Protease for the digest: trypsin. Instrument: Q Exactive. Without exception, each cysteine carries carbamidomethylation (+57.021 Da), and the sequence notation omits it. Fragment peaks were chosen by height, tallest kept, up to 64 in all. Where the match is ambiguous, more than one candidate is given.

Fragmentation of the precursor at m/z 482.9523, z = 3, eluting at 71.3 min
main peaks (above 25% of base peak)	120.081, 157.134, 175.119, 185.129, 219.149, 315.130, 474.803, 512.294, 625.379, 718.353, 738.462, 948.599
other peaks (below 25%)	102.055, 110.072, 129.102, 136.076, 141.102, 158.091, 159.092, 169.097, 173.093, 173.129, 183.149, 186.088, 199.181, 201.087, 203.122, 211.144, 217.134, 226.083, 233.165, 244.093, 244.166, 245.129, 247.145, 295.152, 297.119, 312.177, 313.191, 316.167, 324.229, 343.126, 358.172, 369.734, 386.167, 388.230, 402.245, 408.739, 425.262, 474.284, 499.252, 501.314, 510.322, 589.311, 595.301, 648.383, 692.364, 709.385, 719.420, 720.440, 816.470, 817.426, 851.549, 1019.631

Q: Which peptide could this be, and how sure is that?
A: IAENAPLILSLHR
ID confidence: 0.99

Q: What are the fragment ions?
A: 102.055: imm E | 110.072: imm H | 141.102: internal AP-CO | 157.134: a2 | 158.091: y1-NH3 | 169.097: internal AP | 173.093: internal AE-CO | 175.119: y1 | 183.149: internal PL-CO | 185.129: b2 | 186.088: internal NA | 201.087: internal AE | 211.144: internal PL | 226.083: internal EN-H2O | 244.093: internal EN | 295.152: y2-NH3 | 297.119: internal AEN-H2O | 312.177: y2 | 313.191: y5++ | 315.130: internal AEN | 324.229: internal PLI | 369.734: y6++ | 386.167: internal AENA | 425.262: y3 | 474.803: y8++ | 499.252: b5 | 501.314: y9-H2O++ | 510.322: y9++ | 512.294: y4 | 625.379: y5 | 692.364: b7-NH3 | 709.385: b7 | 738.462: y6 | 851.549: y7 | 948.599: y8 | 1019.631: y9